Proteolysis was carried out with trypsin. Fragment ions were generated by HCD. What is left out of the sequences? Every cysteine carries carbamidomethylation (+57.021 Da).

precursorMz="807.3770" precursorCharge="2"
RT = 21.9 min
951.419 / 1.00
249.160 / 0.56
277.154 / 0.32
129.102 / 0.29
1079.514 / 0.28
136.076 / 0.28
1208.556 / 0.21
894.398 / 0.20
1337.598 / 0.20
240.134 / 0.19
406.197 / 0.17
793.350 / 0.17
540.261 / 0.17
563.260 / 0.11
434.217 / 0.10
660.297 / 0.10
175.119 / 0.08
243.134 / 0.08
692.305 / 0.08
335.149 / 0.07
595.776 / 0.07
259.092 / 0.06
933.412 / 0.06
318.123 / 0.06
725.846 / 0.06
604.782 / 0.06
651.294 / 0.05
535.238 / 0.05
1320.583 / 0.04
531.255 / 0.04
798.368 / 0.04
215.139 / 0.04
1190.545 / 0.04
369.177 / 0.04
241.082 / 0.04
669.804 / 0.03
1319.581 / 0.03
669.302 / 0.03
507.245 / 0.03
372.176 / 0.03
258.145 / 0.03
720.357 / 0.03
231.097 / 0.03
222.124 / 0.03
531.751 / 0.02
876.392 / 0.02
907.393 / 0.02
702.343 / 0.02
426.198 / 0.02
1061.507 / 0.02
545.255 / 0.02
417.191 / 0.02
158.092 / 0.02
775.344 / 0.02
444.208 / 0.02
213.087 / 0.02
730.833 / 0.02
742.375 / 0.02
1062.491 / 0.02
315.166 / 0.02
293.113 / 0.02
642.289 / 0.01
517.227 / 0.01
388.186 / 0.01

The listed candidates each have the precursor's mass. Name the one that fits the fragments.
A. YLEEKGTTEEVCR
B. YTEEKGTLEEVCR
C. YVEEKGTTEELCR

YLEEKGTTEEVCR, listed as A. Series b and y, matched ions: 19 for A, 7 for B and 3 for C.

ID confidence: 0.99
What each peak is: 136.076 imm Y, 158.092 y(1)-NH3, 175.119 y(1), 213.087 TE-H2O internal, 215.139 LE-CO internal, 231.097 TE internal, 240.134 EK-H2O internal, 241.082 EE-H2O internal, 243.134 LE internal, 249.160 a(2), 258.145 EK internal, 259.092 EE internal, 277.154 b(2), 315.166 EKG internal, 318.123 y(2)-NH3, 335.149 y(2), 372.176 LEE internal, 388.186 b(3)-H2O, 406.197 b(3), 417.191 y(3)-NH3, 434.217 y(3), 444.208 EEKG internal, 507.245 a(4), 517.227 b(4)-H2O, 531.255 y(9)-H2O++, 531.751 y(9)-NH3++, 535.238 b(4), 540.261 y(9)++, 545.255 y(4)-H2O, 563.260 y(4), 595.776 y(10)-H2O++, 604.782 y(10)++, 660.297 y(11)-H2O++, 669.302 y(11)++, 669.804 y(11)++ 13C, 692.305 y(5), 702.343 b(6)-H2O, 720.357 b(6), 725.846 y(12)++, 775.344 y(6)-H2O, 793.350 y(6), 798.368 precursor-H2O++, 876.392 y(7)-H2O, 894.398 y(7), 933.412 y(8)-H2O, 951.419 y(8), 1061.507 y(9)-H2O, 1062.491 y(9)-NH3, 1079.514 y(9), 1190.545 y(10)-H2O, 1208.556 y(10), 1319.581 y(11)-H2O, 1320.583 y(11)-NH3, 1337.598 y(11)